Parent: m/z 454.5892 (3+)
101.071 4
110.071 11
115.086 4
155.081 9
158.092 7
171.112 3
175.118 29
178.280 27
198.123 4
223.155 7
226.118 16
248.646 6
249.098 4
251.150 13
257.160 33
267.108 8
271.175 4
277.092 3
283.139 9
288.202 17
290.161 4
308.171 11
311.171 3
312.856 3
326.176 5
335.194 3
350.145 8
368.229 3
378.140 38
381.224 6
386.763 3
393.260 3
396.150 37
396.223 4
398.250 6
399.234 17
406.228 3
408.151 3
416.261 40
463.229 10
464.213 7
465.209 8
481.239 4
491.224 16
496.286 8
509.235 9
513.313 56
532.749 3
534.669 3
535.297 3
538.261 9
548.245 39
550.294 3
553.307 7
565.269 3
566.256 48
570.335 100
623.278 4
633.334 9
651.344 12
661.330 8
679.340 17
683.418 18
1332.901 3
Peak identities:
175.118 y1
288.202 y2
416.261 y3
513.313 y4
257.160 y4²⁺
570.335 y5
683.418 y6
396.150 b3
509.235 b4
566.256 b5
679.340 b6
158.092 y1-NH3
271.175 y2-NH3
398.250 y3-H2O
399.234 y3-NH3
496.286 y4-NH3
248.646 y4-NH3²⁺
553.307 y5-NH3
378.140 b3-H2O
491.224 b4-H2O
548.245 b5-H2O
661.330 b6-H2O
481.239 a4
538.261 a5
651.344 a6
155.081 internal GP
171.112 internal LG
198.123 internal PQ-CO
223.155 internal HL-CO
226.118 internal PQ
249.098 internal EH-H2O
251.150 internal HL
267.108 internal EH
283.139 internal GPQ
308.171 internal HLG
396.223 internal LGPQ
101.071 imm. Q
110.071 imm. H
Top candidate: EEHLGILGPQLR (highly likely)
Calculated mass: 1360.7463 Da
Bond coverage: 9 of 11
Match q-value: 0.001
Measured neutral mass: 1360.746 Da

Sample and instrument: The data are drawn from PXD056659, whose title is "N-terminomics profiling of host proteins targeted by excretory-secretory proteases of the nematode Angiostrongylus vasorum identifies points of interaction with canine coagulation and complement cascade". The study covers Canis lupus familiaris and Angiostrongylus vasorum. Sample conditions: material: plasma (citrate); health: healthy; tmt channels: Angiostrongylus vasorum ESP-treated and PBS control, 5 dogs each; extract: post-polymer N-terminal peptides (TAILS). Protease for the digest: trypsin. Instrument used: Orbitrap Fusion Lumos. Fragmentation used: HCD.